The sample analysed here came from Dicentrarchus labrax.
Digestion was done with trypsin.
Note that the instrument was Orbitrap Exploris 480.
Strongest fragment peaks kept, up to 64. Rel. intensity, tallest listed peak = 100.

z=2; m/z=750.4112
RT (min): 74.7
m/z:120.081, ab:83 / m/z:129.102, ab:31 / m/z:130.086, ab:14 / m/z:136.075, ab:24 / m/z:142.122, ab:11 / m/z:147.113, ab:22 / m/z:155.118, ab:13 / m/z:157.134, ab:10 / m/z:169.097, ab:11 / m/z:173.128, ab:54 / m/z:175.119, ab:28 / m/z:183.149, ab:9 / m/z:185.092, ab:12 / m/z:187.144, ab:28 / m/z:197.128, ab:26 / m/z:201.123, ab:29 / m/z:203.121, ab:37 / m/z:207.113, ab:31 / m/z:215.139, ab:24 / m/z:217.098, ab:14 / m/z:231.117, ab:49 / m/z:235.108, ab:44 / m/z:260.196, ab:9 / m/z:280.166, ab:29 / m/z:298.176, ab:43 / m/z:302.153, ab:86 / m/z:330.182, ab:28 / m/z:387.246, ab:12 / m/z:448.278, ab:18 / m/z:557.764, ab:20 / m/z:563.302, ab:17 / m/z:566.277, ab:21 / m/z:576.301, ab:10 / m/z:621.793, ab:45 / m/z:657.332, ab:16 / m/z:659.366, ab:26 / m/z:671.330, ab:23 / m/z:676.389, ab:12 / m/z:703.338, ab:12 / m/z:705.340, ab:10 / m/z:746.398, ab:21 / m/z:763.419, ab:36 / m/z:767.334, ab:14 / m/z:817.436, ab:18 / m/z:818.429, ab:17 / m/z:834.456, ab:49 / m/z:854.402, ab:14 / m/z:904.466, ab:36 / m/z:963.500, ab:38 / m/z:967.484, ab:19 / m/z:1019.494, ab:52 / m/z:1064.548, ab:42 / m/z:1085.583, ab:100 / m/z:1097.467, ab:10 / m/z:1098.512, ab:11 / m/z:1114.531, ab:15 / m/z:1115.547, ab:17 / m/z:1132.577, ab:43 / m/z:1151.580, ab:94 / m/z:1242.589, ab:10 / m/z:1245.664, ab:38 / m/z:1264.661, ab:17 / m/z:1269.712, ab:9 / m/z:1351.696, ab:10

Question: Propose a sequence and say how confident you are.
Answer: MVAIPAVLEAGAETK
P(correct): 0.99

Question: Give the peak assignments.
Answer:
y1 147.113
y6 576.301
y7 705.340
y8 818.429
y11 1085.583
y13 1269.712
b2 231.117
b3 302.153
y1-18 129.102
y1-17 130.086
y14-17^2 676.389
a2 203.121